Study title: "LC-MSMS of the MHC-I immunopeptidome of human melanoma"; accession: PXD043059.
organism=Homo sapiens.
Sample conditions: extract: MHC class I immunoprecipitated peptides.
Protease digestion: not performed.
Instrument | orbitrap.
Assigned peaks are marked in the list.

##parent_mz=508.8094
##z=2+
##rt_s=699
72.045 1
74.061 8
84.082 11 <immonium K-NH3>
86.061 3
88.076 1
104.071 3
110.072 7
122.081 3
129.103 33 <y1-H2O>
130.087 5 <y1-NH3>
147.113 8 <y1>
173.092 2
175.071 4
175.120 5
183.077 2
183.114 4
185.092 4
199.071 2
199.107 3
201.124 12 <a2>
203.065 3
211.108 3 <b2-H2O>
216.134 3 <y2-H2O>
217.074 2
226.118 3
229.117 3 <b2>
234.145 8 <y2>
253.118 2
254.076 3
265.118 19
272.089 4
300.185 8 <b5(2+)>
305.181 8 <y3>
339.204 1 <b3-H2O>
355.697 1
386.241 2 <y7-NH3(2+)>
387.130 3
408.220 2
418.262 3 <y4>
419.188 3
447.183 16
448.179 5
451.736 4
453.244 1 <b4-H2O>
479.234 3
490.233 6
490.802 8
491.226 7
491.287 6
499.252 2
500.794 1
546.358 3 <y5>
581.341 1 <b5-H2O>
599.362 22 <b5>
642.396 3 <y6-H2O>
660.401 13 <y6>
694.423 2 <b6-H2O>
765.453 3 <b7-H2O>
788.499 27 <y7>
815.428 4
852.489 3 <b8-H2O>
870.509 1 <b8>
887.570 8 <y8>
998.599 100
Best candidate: EVKNKIASK
P(correct): 99%
Intensity explained: 43%; Bonds covered: 8 of 8; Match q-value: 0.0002; Protein match: Calponin-3 (CNN3, Q15417); Residues: 15-23; Taxon: Homo sapiens; Residues whose order the peaks leave open: none